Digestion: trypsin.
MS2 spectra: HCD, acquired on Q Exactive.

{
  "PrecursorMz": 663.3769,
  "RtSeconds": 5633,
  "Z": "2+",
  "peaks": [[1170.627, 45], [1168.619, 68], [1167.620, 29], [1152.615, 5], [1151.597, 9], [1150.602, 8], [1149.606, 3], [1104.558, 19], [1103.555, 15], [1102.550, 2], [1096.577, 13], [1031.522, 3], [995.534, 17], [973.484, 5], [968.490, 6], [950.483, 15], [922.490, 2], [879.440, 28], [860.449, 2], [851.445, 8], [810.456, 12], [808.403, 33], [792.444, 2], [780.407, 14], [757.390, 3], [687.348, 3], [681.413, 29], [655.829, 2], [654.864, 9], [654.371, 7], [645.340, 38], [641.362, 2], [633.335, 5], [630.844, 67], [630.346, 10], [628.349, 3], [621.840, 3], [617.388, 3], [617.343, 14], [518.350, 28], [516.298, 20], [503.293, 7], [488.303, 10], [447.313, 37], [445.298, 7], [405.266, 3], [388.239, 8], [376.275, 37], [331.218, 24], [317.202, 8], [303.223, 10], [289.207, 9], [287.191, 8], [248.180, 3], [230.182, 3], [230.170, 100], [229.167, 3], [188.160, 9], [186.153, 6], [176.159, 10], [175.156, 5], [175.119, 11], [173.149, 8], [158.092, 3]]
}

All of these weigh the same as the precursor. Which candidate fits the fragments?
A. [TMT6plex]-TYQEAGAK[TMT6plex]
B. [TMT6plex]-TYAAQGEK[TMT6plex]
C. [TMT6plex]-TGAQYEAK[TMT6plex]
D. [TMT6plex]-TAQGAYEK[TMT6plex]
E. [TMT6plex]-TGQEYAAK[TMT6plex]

(E)

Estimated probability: 99%
Marked peaks: 230.170 intact tag, 303.223 a1, 331.218 b1, 376.275 y1, 388.239 b2, 447.313 y2, 488.303 a3, 516.298 b3, 518.350 y3, 617.343 a4, 645.340 b4, 654.371 parent-18^2, 654.864 parent-17^2, 681.413 y4, 780.407 a5, 792.444 y5-18, 808.403 b5, 810.456 y5, 851.445 a6, 879.440 b6, 950.483 b7, 995.534 y7